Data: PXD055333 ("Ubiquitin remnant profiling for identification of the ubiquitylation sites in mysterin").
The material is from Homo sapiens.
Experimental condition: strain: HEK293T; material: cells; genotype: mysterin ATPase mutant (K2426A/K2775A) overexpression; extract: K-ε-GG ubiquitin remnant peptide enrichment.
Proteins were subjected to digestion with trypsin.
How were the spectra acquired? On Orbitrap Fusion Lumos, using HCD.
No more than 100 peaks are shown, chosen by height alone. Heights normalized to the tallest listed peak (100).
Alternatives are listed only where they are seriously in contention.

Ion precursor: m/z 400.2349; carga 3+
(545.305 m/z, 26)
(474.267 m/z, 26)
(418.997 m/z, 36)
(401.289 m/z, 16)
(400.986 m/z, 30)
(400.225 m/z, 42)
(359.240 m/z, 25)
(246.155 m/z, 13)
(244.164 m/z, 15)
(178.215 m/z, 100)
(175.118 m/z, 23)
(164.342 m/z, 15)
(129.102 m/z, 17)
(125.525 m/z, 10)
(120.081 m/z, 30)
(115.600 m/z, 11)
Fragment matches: {"175.12": "y1", "246.16": "y2", "359.24": "y3", "474.27": "y4", "545.31": "y5"}
What it could be:
* QGK[+114.0429]LLADLAR: 99%
Mods: a diglycine remnant of ubiquitin on K3 | Calculated mass: 1197.6830 Da | Precursor mass error: -0.1 ppm | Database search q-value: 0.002 | Source protein: NmrA-like family domain-containing protein 1 (NMRAL1, Q9HBL8) | Order not fixed by the main ion series: Q1-L5